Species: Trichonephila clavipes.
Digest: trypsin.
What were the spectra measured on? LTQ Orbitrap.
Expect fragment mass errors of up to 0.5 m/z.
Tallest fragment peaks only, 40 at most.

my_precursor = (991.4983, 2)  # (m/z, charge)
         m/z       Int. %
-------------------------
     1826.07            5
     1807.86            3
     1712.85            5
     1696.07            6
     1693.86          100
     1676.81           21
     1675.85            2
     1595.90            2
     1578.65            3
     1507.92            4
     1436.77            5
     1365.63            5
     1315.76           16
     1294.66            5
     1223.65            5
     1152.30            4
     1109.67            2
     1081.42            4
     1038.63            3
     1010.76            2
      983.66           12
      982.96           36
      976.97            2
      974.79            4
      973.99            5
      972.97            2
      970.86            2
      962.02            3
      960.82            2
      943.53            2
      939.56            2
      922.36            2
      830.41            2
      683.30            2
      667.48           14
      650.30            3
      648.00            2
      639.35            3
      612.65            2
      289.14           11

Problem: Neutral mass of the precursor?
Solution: 1980.982 Da; that is (m/z − 1.00728) times 2.

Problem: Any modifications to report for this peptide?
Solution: The answer is no.

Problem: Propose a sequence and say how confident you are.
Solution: RLGPGGESGGAAAAAAAAAADGGR (0.99)

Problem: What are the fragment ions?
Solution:
289.14	y3
830.41	y10
1315.76	y17
1712.85	y22
1826.07	y23
667.48	b7
939.56	b11
1081.42	b13
1223.65	b15
1294.66	b16
1365.63	b17
683.30	b17²⁺
1436.77	b18
1507.92	b19
1578.65	b20
1693.86	b21
650.30	b7-NH3
1675.85	b21-H2O
1676.81	b21-NH3
639.35	a7
982.96	prec-H2O²⁺

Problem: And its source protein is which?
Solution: Major ampullate spidroin 3B variant 1 (MaSp3B1, A0A8X6WL15), residues 2453 to 2476 (not unique: other genes encoding it, 1).

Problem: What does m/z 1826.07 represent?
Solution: m/z 1826.07 corresponds to y23, i.e. the last 23 residues (LGPGGESGGAAAAAAAAAADGGR), charge 1+.

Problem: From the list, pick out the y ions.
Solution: y3, y10, y17, y22 and y23.

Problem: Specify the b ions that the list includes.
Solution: b7, b11, b13, b15, b16, b17, b18, b19, b20 and b21.